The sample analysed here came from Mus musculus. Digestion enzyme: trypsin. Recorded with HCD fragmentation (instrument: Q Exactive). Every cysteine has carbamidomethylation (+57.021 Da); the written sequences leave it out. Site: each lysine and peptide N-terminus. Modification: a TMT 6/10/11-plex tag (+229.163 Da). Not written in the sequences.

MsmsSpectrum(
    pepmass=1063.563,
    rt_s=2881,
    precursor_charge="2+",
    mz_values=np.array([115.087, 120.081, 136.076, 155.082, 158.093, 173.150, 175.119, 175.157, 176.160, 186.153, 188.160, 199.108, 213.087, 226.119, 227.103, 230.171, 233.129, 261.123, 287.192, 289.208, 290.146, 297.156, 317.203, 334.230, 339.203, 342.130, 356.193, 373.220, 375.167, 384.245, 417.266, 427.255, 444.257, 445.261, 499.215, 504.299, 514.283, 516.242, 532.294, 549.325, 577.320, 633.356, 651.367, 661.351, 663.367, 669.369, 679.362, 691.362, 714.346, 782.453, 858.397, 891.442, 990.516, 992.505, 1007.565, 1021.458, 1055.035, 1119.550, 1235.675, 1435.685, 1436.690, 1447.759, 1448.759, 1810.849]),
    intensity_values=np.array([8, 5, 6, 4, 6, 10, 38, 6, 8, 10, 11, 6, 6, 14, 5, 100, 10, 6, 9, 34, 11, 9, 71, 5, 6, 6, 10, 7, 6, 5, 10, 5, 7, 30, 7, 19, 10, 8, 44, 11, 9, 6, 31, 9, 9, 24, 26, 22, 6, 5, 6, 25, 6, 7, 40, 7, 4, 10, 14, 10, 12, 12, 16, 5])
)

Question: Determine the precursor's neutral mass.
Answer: Multiplying (m/z − 1.00728) by 2 gives a neutral mass of 2125.111 Da.

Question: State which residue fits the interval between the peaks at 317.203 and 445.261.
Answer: The residue mass of glutamine (Q) is 128.059, which matches the gap of 128.058.

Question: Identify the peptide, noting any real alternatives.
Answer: SQSFPDVEPQLPQAPTR (0.99)

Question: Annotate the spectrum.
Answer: y1 (175.119), y3 (373.220), y4 (444.257), y6 (669.369), y7 (782.453), y9 (1007.565), y11 (1235.675), y13 (1447.759), b1 (317.203), b2 (445.261), b3 (532.294), b4 (679.362), b6 (891.442), b7 (990.516), b8 (1119.550), y1-NH3 (158.093), y3-NH3 (356.193), b2-H2O (427.255), b3-H2O (514.283), b4-H2O (661.351), a1 (289.208), a2 (417.266), a3 (504.299), a4 (651.367), internal PT (199.108), internal PD (213.087), internal PQ (226.119), internal EP (227.103), internal PQA (297.156), internal PQL (339.203), immonium F (120.081), whole tag (230.171), y13 M+1 (1448.759)
Likely interfering peptide: SPYNPGFLYGSPTPEDR (2+, m/z 1063.52): y2 (290.146), y4 (516.242), b3 (577.320), b4 (691.362), y6 (714.346), y8 (858.397), b7 (992.505), y9 (1021.458), y13 (1435.685)